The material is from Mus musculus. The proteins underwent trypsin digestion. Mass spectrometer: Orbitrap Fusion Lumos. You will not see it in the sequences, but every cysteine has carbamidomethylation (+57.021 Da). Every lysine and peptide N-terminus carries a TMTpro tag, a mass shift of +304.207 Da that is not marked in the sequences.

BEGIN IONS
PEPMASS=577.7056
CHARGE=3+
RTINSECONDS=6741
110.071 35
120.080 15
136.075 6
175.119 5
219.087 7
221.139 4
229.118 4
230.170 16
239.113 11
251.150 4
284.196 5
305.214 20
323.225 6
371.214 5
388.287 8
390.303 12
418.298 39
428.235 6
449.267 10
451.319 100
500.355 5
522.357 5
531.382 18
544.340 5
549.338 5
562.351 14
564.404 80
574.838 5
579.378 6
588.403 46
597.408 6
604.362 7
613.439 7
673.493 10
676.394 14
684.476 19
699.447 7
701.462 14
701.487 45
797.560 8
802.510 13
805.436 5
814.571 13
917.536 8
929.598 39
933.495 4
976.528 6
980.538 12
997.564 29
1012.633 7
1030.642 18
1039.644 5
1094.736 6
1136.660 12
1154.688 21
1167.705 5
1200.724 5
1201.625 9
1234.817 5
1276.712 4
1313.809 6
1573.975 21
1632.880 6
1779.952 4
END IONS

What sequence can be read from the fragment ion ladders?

The precursor ion (m/z 577.7056, charge 3+) has a neutral mass of 1730.095 Da.

y ladder (C-terminus first), start = water + proton (19.018):
y1 451.319: +432.301 = K(+304.21)
y2 564.404: +113.085 = L/I
y3 701.462: +137.058 = H
y4 802.510: +101.048 = T
y5 917.536: +115.026 = D
y? 1200.724: +283.188 = a stretch that the mass alone does not identify
y? 1313.809: +113.085 = L/I
Delta mass, final y ion to intact peptide (MH+): 417.29 = L/I with the terminal +304.21

b ions, from the N-terminus, starting at a proton (1.007):
b1 418.298: +417.291 = L/I with the terminal +304.21
b2 531.382: +113.084 = L/I
b3 588.403: +57.021 = G
b4 701.487: +113.084 = L/I
b5 814.571: +113.084 = L/I
b6 929.598: +115.027 = D
b7 1030.642: +101.044 = T
b8 1167.705: +137.063 = H
Final b -> MH+ less water: 545.39 = a gap (could be K(+304.21) + L/I, in either order)

The assignment is ILGLLDTHLK, and calculation gives its mass as 1730.095 Da. The ladders do not distinguish L from I.

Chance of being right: 0.99
Fragment annotation: 110.07 is imm H, 229.12 is internal LD, 239.11 is internal TH, 251.15 is internal HL, 284.20 is internal LGL, 305.21 is cleaved tag, 390.30 is a1, 418.30 is b1, 451.32 is y1, 531.38 is b2, 564.40 is y2, 588.40 is b3, 673.49 is a4, 701.46 is y3, 701.49 is b4, 802.51 is y4, 814.57 is b5, 917.54 is y5, 929.60 is b6, 1012.63 is b7-H2O, 1030.64 is b7, 1167.71 is b8, 1200.72 is y8, 1313.81 is y9